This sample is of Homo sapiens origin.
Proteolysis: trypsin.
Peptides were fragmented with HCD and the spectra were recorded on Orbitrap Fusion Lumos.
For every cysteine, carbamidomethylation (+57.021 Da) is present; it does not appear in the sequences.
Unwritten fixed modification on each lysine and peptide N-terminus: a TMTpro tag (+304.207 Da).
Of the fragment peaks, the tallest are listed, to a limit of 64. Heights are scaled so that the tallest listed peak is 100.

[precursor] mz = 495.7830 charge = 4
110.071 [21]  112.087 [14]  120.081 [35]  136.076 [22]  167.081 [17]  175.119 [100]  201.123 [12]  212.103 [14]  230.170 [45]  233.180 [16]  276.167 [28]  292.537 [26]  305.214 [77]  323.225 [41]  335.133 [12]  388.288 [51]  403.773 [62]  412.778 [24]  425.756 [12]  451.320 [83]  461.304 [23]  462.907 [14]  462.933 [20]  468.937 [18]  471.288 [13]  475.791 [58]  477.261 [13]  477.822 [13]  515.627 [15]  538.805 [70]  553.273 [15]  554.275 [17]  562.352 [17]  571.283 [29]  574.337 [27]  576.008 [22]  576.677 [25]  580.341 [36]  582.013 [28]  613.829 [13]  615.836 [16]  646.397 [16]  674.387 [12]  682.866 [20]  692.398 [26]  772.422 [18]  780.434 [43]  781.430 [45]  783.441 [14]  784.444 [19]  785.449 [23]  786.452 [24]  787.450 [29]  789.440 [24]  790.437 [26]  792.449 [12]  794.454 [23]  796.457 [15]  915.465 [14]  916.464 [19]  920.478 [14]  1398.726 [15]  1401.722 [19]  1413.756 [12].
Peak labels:
imm R-NH3 112.087
y1 175.119
whole tag 305.214
b2-H3PO4++ 403.773
y4++ 425.756
p-H3PO4++++ 471.288
y6++ 538.805
Candidates: {"KS[Phospho]PEKNER": "probable, 90%"}
Monoisotopic mass: 1979.1023 Da
Precursor mass error: +0.3 ppm
Explained intensity: 21%
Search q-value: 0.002
Protein match: Interferon-induced, double-stranded RNA-activated protein kinase (EIF2AK2, P19525)
Residues whose order the peaks leave open: K1-S2, P3-E4, K5-E7